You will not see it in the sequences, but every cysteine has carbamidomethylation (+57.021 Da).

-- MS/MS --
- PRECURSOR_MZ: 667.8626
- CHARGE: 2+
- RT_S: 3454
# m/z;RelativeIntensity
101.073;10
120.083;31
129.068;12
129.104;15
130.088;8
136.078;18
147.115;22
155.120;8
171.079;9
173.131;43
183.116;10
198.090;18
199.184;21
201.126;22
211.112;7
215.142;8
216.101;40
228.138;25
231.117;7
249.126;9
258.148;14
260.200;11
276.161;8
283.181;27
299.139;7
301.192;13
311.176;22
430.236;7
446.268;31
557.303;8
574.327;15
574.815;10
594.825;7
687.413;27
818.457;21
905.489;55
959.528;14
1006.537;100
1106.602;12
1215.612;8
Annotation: a2 101.073; b2 129.068; y1-H2O 129.104; y1-NH3 130.088; y1 147.115; internal-SI-CO 173.131; internal-SI-H2O 183.116; b3-H2O 198.090; internal-SI 201.126; internal-IT 215.142; b3 216.101; y2-H2O 258.148; y2 276.161; b4-H2O 311.176; b5 430.236; y4 446.268; y5-NH3 557.303; y5 574.327; y11-H2O^2 594.825; y6 687.413; y7 818.457; y8 905.489; y9 1006.537
First choice: GASITSMLQGLEK, probability 99%
Precursor error: +14.6 ppm | Bond coverage: 10 of 12 | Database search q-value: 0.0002 | Source protein: MarR family transcriptional regulator (BTBSAS_10050, A0A1D2LLG5) | Position in protein: 68-80 | Species: Brochothrix thermosphacta | Neutral mass: 1333.711 Da

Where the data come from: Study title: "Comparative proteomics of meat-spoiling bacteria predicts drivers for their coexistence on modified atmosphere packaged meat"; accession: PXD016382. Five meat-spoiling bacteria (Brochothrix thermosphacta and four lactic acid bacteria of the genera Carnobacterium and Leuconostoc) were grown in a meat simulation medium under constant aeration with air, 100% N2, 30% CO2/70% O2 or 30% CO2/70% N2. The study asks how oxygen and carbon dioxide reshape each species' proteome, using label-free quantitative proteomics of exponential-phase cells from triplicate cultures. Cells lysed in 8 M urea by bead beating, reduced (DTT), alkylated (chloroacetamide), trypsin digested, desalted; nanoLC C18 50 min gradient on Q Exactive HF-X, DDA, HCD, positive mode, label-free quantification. Conditions of this sample: material: bacterial cells; medium: meat simulation medium; time: exponential growth phase. Digested with trypsin. The instrument was Q Exactive HF-X, and the fragmentation method was HCD.